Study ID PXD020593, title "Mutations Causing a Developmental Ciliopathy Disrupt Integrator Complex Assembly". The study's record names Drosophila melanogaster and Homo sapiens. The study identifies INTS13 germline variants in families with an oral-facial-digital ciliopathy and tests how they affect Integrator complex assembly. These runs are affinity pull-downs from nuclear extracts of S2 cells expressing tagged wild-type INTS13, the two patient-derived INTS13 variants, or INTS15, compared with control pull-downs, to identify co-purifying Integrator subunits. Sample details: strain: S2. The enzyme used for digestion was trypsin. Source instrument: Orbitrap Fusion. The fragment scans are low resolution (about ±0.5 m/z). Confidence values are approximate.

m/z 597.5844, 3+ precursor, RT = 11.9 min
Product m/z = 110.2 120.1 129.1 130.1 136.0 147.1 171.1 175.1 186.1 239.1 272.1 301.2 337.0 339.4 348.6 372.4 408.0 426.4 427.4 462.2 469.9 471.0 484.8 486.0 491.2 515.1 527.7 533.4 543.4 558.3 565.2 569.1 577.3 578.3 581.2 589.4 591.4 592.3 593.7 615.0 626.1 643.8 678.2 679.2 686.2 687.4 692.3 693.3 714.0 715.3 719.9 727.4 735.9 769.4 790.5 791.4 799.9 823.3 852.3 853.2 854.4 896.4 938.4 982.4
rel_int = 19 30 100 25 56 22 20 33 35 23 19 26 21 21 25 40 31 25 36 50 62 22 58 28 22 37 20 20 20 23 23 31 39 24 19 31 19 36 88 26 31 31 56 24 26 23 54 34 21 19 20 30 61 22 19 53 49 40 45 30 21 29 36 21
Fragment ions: y1 +R at 175.1, y4 +SSI at 462.2, y5 +D at 577.3, y6 +D at 692.3, y7 +M at 823.3, y8 +D at 938.4, y8^2+ at 469.9, b3 +AQH at 337.0, b7^2+ at 427.4, b8^2+ +D at 484.8, immonium Y at 136.0
ID: AQHHSYEDMDDSSIR
Estimated confidence: 99%
Calculated mass: 1789.7326 Da | Precursor error: -0.7 ppm | Bonds covered: 7 of 14 | Neutral mass: 1789.731 Da | Stretches of unproven order: A1-H3, H4-E7, S12-I14